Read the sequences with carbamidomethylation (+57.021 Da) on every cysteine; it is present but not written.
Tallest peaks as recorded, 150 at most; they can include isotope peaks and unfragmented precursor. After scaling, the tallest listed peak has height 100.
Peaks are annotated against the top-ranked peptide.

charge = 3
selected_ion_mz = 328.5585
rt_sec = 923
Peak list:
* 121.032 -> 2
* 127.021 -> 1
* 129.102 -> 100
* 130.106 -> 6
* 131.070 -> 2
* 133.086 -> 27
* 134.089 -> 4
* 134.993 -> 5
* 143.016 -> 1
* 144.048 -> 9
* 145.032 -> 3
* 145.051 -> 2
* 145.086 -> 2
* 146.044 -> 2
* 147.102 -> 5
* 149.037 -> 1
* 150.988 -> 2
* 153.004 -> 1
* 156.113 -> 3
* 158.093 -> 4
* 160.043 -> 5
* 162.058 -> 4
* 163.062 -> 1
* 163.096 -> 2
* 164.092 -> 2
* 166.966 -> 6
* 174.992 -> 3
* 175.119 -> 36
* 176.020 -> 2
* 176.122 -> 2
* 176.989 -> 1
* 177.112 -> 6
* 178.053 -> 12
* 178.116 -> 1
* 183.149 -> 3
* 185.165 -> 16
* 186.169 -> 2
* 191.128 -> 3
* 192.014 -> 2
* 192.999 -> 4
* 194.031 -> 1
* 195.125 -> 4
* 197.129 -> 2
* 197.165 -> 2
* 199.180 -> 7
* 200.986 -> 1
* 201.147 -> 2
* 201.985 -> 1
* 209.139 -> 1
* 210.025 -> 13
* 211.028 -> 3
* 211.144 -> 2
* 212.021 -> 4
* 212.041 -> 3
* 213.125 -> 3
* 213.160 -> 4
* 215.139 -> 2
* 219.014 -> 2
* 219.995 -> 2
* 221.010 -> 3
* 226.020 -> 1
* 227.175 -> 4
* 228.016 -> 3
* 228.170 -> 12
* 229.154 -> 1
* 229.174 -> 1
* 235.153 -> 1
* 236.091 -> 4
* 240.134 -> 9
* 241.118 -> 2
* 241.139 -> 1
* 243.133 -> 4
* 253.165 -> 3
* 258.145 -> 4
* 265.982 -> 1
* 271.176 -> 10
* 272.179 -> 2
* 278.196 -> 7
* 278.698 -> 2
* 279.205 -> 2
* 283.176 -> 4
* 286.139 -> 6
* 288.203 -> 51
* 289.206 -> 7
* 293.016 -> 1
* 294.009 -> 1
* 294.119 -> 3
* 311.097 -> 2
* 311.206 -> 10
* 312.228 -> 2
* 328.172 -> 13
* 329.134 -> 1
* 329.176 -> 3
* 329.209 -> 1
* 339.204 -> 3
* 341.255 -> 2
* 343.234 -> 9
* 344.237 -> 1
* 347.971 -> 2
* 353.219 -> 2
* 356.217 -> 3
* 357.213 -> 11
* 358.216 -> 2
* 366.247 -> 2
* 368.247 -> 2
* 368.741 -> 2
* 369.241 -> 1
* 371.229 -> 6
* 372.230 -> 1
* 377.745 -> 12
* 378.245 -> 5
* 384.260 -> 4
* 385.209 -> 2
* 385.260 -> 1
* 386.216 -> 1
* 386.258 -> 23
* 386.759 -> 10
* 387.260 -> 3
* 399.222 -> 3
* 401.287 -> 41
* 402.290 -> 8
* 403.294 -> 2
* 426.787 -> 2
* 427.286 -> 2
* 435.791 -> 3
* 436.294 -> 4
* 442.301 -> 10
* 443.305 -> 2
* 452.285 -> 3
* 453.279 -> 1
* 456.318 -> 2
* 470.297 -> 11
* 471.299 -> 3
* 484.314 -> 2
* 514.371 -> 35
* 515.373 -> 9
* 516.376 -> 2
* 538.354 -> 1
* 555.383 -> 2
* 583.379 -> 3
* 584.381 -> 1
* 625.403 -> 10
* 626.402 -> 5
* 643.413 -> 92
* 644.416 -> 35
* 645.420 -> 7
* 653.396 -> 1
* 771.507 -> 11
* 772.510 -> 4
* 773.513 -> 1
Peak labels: y1-NH3 at 158.093 | y1 at 175.119 | y1 13C at 176.122 | a2 at 185.165 | a2 13C at 186.169 | IL-CO internal at 199.180 | y3²⁺ at 201.147 | b2 at 213.160 | EI-CO internal at 215.139 | IL internal at 227.175 | VK internal at 228.170 | VK internal 13C at 229.174 | KE-H2O internal at 240.134 | KE-H2O internal 13C at 241.139 | EI internal at 243.133 | KE internal at 258.145 | y2-NH3 at 271.176 | y2-NH3 13C at 272.179 | y2 at 288.203 | y2 13C at 289.206 | VKE-H2O internal at 339.204 | b3 at 341.255 | KEI-H2O internal at 353.219 | EIL internal at 356.217 | VKE internal at 357.213 | VKE internal 13C at 358.216 | KEI internal at 371.229 | KEI internal 13C at 372.230 | y6-NH3²⁺ at 377.745 | y6-NH3²⁺ 13C at 378.245 | y3-NH3 at 384.260 | y3-NH3 13C at 385.260 | y6²⁺ at 386.258 | y6²⁺ 13C at 386.759 | y6²⁺ 13C2 at 387.260 | y3 at 401.287 | y3 13C at 402.290 | y3 13C2 at 403.294 | y7-H2O²⁺ at 426.787 | y7-H2O²⁺ 13C at 427.286 | y7²⁺ at 435.791 | a4 at 442.301 | a4 13C at 443.305 | b4-H2O at 452.285 | b4 at 470.297 | b4 13C at 471.299 | KEIL internal at 484.314 | y4 at 514.371 | y4 13C at 515.373 | y4 13C2 at 516.376 | a5 at 555.383 | b5 at 583.379 | b5 13C at 584.381 | y5-H2O at 625.403 | y5-H2O 13C at 626.402 | y5 at 643.413 | y5 13C at 644.416 | y5 13C2 at 645.420 | y6 at 771.507 | y6 13C at 772.510 | y6 13C2 at 773.513
Rank 1: IVKEILIR (almost certain, 99%)
Calculated monoisotopic mass: 982.6539 Da
Precursor mass error: -0.2 ppm
Matched intensity: 59%
Bonds covered: 7 of 7
Source protein: Inositol 1,4,5-trisphosphate-gated calcium channel ITPR2 (Itpr2, Q9Z329)
Residues: 1181-1188
Observed mass: 982.654 Da
Stretches of unproven order: none

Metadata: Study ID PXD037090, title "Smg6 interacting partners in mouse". The analysed material came from Mus musculus. Recorded for this sample: material: testis lysate; treatment: immunoprecipitation with anti-SMG7. The proteins had been digested by trypsin. Acquisition details: instrument LTQ Orbitrap Elite, fragmentation HCD.